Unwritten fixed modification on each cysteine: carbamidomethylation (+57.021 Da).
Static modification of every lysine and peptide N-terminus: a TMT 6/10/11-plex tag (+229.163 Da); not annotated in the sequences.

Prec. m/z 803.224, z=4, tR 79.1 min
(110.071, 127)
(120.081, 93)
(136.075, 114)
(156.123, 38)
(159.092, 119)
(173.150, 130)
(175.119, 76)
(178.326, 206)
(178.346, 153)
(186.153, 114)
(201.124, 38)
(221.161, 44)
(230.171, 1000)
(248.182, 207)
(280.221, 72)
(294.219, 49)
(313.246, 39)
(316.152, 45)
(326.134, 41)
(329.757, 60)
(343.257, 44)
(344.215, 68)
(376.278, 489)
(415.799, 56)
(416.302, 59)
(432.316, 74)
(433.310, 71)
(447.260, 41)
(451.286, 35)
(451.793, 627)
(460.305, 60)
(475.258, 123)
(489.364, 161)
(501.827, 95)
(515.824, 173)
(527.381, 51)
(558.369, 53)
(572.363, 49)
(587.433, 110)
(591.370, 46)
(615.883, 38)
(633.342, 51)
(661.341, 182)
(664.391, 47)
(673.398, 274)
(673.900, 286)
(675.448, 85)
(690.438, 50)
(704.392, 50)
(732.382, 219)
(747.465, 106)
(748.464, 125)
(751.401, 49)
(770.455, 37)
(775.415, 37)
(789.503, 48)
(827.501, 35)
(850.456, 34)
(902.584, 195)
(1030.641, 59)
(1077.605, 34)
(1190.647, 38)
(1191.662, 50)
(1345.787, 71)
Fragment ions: 376.278 y1 +K | 489.364 y2 +L | 675.448 y3 +W | 587.433 b1 +K | 294.219 b1++ | 902.584 b4 +VTD | 451.793 b4++ | 1030.641 b5 +Q | 515.824 b5++ | 572.363 b6++ +I | 615.883 b7++ +S | 1345.787 b8 +D | 673.398 b8++ | 664.391 b8-H2O++ | 316.152 internal-VTD | 136.075 immonium Y | 159.092 immonium W | 230.171 tag ion | 673.900 b8++ isotope
Putative peptide: KVTDQISDIVYKDDLNWLK (firm, 98%)
Modifications: only the fixed ones
Explained intensity: 54%
Bond coverage: 9 of 18
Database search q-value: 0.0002
Species: Homo sapiens
Precursor neutral mass: 3208.867 Da
Residues the ladder does not order: V2-D4, I9-N16

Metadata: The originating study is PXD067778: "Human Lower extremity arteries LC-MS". Species of origin: Homo sapiens. The study screens proteins in lower extremity arteries from patients with type 2 diabetes and from non-diabetic controls to find therapeutic targets for diabetic vascular complications. Three diabetic and three control artery samples, obtained at amputation, were labelled with a 6-plex TMT and measured together in repeated injections. Sample conditions: material: lower extremity artery. Enzyme: trypsin. The spectra come from TripleTOF 5600, and fragmentation was by HCD.